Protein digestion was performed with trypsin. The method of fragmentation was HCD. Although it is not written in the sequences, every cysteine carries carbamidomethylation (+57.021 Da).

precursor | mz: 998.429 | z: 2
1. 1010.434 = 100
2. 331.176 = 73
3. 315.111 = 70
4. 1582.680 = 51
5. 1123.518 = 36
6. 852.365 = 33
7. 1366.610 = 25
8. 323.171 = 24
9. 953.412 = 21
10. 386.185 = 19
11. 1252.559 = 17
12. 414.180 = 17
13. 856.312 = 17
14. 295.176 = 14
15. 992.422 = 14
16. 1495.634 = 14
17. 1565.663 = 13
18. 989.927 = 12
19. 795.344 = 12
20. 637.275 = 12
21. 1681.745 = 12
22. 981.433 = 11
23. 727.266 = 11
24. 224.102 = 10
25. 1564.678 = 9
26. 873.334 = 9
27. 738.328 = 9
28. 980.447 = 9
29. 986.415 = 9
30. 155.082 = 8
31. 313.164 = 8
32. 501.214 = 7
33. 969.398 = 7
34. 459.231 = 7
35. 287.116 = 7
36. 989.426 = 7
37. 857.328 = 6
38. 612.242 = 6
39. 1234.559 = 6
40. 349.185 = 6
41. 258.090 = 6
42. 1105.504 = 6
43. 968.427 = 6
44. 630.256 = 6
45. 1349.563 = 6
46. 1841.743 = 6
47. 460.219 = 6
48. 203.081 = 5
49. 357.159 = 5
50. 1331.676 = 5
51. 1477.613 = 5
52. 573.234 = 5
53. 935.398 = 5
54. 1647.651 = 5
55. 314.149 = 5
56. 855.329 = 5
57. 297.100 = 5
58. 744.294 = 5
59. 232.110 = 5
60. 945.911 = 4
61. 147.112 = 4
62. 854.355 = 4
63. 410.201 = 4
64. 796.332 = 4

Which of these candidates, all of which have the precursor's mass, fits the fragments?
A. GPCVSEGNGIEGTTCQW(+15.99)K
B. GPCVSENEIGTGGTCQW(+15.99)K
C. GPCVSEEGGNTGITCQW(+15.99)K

Selected: B, GPCVSENEIGTGGTCQW(+15.99)K. Matched b and y ions per candidate: 15 for A, 24 for B and 17 for C.

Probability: 0.90
Marked peaks: 1010.434 [y9], 331.176 [y2-H2O], 315.111 [b3], 1582.680 [y14], 1123.518 [y10], 852.365 [y7], 1366.610 [y12], 953.412 [y8], 386.185 [a4], 1252.559 [y11], 414.180 [b4], 856.312 [b8-NH3], 992.422 [y9-H2O], 1495.634 [y13], 1565.663 [y14-NH3], 989.927 [prec-NH3(2+)], 795.344 [y6], 637.275 [y4], 1681.745 [y15], 727.266 [b7-NH3], 1564.678 [y14-H2O], 873.334 [b8], 738.328 [y5], 986.415 [b9], 155.082 [b2], 501.214 [b5], 969.398 [b9-NH3], 459.231 [y3-H2O], 287.116 [a3], 989.426 [prec-H2O(2+)], 612.242 [b6-H2O], 1234.559 [y11-H2O], 349.185 [y2], 258.090 [internal-PC], 1105.504 [y10-H2O], 968.427 [b9-H2O], 630.256 [b6], 1349.563 [y12-NH3], 1841.743 [y16], 460.219 [y3-NH3], 357.159 [internal-PCV], 1477.613 [y13-H2O], 573.234 [internal-PCVSE], 935.398 [y8-H2O], 1647.651 [b16], 855.329 [b8-H2O], 297.100 [b3-H2O], 744.294 [b7], 147.112 [y1]